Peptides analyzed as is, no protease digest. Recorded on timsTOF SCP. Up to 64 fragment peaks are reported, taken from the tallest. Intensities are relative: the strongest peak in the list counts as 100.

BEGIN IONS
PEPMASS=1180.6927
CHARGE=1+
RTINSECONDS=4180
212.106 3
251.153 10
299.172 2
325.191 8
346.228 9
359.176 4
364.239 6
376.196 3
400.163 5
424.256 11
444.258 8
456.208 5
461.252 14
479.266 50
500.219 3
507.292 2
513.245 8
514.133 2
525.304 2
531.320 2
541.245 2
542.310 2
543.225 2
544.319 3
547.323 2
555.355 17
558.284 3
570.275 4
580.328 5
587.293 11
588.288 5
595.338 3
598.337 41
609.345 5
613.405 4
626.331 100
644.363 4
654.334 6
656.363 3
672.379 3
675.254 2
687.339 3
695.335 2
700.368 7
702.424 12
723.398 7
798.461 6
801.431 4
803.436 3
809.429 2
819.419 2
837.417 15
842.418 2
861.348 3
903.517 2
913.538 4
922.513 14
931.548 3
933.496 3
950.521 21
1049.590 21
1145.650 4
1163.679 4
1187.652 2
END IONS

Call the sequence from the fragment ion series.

Precursor m/z 1180.6927, charge 1+, neutral mass 1179.685 Da.

b ions read from the N-terminal end; the starting point is a proton (1.007):
b2 251.153: +250.146 = a gap that could be H + L/I
b3 364.239: +113.086 = L/I
b4 479.266: +115.027 = D
b5 626.331: +147.065 = F
b6 723.398: +97.067 = P
b8 950.521: +227.123 = a gap that could be A + R, or L/I + N, or Q + V
b9 1049.590: +99.069 = V
What remains between the final b ion and the whole peptide (MH+, less water)? 113.09 = L/I

These steps get as far as <250.146>LDFP<227.123>VL, leaving the gaps open. Leu and Ile weigh the same, so both are written L.

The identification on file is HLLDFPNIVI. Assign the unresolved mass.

250.146 Da is HL, whose residues add up to 250.143.
227.123 Da is NI, whose residues add up to 227.127.
The peptide's calculated mass is 1179.665 Da.

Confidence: 0.99
Identified fragments: 212.11: int(PN), 251.15: b2, 325.19: int(PNI), 359.18: int(FPN), 364.24: b3, 376.20: int(LDF), 424.26: int(PNIV), 479.27: b4, 555.36: y5, 598.34: a5, 626.33: b5, 702.42: y6, 723.40: b6, 819.42: b7-H2O, 922.51: a8, 933.50: b8-NH3, 950.52: b8, 1049.59: b9